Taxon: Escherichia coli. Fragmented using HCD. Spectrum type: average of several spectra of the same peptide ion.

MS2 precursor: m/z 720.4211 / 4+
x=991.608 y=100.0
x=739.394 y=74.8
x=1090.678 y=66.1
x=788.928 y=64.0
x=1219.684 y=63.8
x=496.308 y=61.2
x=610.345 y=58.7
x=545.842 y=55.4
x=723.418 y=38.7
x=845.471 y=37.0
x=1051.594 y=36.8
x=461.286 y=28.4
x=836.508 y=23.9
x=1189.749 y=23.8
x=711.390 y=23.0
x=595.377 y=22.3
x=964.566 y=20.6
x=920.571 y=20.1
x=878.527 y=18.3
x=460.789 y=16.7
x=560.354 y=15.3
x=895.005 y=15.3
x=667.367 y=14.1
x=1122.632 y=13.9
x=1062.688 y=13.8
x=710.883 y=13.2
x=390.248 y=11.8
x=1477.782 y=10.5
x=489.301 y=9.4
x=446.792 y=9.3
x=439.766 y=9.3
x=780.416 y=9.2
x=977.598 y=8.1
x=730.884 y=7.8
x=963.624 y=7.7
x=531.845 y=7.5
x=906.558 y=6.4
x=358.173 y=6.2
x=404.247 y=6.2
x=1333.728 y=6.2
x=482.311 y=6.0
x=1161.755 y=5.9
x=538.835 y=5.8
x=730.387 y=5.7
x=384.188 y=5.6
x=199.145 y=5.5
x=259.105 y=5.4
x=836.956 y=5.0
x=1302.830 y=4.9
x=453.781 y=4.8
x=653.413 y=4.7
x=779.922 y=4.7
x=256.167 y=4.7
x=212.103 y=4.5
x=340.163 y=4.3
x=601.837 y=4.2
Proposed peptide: IAAGLRAPGLAVVLVGSNPASQIYVASKR (prob. 0.99)
Mods: none; Chemical formula: C129H220N38O36; Source protein: Bifunctional protein FolD (folD, P24186); Stretches of unproven order: I1-A3, G4-A7, P8-G9, S27-R29
Peak annotations:
- 199.145: int. VV
- 212.103: int. NP
- 256.167: b3
- 259.105: int. GSN
- 358.173: int. VGSN
- 384.188: int. PASQ
- 390.248: y3
- 404.247: b9 2+
- 460.789: b10 2+
- 461.286: y4
- 496.308: b11 2+
- 545.842: b12 2+
- 560.354: y5
- 595.377: b13 2+
- 601.837: y11-NH3 2+
- 610.345: y11 2+
- 653.413: b7
- 667.367: y12 2+
- 710.883: y13 2+
- 723.418: y6
- 730.387: y14-H2O 2+
- 730.884: y14-NH3 2+
- 739.394: y14 2+
- 779.922: y15-H2O 2+
- 780.416: y15-NH3 2+
- 788.928: y15 2+
- 836.508: y7
- 836.956: y16-NH3 2+
- 845.471: y16 2+
- 895.005: y17 2+
- 920.571: b10
- 963.624: a11
- 964.566: y8
- 991.608: b11
- 1051.594: y9
- 1062.688: a12
- 1090.678: b12
- 1122.632: y10
- 1161.755: a13
- 1189.749: b13
- 1219.684: y11
- 1302.830: b14
- 1333.728: y12
- 1477.782: y14